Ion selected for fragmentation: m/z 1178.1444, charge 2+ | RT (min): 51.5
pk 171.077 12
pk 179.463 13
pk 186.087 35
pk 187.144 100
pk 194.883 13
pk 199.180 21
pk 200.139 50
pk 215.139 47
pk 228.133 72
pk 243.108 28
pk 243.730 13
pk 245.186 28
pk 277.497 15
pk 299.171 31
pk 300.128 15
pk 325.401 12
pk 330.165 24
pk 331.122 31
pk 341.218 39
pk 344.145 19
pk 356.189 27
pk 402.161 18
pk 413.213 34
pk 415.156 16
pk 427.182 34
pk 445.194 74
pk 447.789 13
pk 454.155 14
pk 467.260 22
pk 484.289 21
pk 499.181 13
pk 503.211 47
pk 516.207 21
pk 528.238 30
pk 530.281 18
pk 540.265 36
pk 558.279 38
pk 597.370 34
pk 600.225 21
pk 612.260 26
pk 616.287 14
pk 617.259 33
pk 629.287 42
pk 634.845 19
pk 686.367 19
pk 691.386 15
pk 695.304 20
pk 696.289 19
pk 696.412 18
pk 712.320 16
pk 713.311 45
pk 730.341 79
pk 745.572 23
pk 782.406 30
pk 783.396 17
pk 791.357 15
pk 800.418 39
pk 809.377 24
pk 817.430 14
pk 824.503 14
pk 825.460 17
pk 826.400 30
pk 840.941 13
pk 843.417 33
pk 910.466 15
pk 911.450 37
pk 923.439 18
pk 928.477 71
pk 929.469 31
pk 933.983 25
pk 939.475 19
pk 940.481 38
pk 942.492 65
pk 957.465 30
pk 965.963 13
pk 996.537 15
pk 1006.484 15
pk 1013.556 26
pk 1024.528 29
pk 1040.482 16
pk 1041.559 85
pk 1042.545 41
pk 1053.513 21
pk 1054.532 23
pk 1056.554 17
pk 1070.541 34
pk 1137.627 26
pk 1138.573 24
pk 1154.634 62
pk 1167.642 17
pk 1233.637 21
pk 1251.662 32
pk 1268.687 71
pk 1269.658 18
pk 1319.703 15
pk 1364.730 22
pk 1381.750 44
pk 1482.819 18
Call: TIDDLKNQILNLTTDNANILL - 0.99
Calculated mass: 2354.2693 Da
Mass error: +2.1 ppm
Matched intensity: 56%
Bonds covered: 14 of 20
Neutral mass: 2354.274 Da
Specificity: one end was not made by the enzyme
Matched peaks:
| m/z | ion |
|---|---|
| 186.087 | int NA |
| 187.144 | a2 |
| 200.139 | int LN-CO |
| 215.139 | b2 |
| 228.133 | int LN |
| 243.108 | int NQ |
| 245.186 | y2 |
| 299.171 | int ANI |
| 300.128 | int NAN |
| 330.165 | b3 |
| 331.122 | int TDN |
| 341.218 | int ILN |
| 344.145 | int IDD |
| 402.161 | int TDNA |
| 413.213 | int NANI |
| 415.156 | int DNAN |
| 427.182 | b4-H2O |
| 445.194 | b4 |
| 484.289 | int LKNQ |
| 530.281 | a5 |
| 540.265 | b5-H2O |
| 558.279 | b5 |
| 634.845 | b11++ |
| 686.367 | b6 |
| 691.386 | b12++ |
| 782.406 | b7-H2O |
| 783.396 | b7-NH3 |
| 800.418 | b7 |
| 840.941 | b15-H2O++ |
| 910.466 | b8-H2O |
| 911.450 | b8-NH3 |
| 928.477 | b8 |
| 933.983 | b17-NH3++ |
| 942.492 | b17++ |
| 1013.556 | y18++ |
| 1024.528 | b9-NH3 |
| 1041.559 | b9 |
| 1137.627 | b10-NH3 |
| 1154.634 | b10 |
| 1251.662 | b11-NH3 |
| 1268.687 | b11 |
| 1364.730 | b12-NH3 |
| 1381.750 | b12 |
| 1482.819 | b13 |

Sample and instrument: The biological material was derived from Toxoplasma gondii RH. Experimental condition: strain: RH TIR1; material: tachyzoites grown in human foreskin fibroblasts; genotype: parental (RHTIR1); treatment: no auxin (IAA); time: 48 h post-infection; extract: anti-HA immunoprecipitate. The digestion used trypsin. Spectra were recorded on Q Exactive HF using HCD fragmentation.